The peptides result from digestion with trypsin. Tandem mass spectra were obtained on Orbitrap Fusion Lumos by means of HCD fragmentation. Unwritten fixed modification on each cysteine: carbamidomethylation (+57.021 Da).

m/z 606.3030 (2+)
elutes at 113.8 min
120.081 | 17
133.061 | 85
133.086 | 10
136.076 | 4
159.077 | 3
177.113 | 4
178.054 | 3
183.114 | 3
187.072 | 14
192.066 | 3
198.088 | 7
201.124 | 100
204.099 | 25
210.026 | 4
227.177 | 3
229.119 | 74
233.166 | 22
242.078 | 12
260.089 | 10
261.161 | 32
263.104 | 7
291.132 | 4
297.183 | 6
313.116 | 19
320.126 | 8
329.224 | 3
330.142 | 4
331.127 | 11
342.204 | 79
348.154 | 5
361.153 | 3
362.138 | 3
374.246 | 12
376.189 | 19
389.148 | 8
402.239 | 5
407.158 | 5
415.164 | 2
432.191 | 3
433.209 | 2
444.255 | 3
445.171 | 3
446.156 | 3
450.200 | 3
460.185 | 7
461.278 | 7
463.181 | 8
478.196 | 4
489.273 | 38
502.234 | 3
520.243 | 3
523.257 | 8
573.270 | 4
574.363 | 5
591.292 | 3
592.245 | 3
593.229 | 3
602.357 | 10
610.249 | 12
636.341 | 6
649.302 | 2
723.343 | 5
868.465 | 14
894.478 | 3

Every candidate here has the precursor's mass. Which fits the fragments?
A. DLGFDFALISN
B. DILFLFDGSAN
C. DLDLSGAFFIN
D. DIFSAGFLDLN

Choose B, DILFLFDGSAN.

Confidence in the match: 0.99
Labelled peaks: 201.124 is a2 | 133.061 is y1 | 342.204 is b3 | 229.119 is b2 | 489.273 is b4 | 261.161 is int(LF) | 204.099 is y2 | 233.166 is int(LF-CO) | 376.189 is int(LFD) | 120.081 is F immonium | 187.072 is y2-NH3 | 242.078 is int(DGS-H2O) | 374.246 is int(ILF) | 610.249 is y6 | 331.127 is y4-NH3 | 602.357 is b5 | 260.089 is int(DGS) | 523.257 is int(FLFD) | 320.126 is int(FDG) | 463.181 is y5 | 263.104 is int(FD) | 461.278 is a4 | 348.154 is y4 | 407.158 is int(FDGS) | 574.363 is a5 | 330.142 is y4-H2O | 291.132 is y3 | 227.177 is int(IL) | 445.171 is y5-H2O | 159.077 is int(SA) | 593.229 is y6-NH3 | 592.245 is y6-H2O | 446.156 is y5-NH3 | 433.209 is int(LFDG)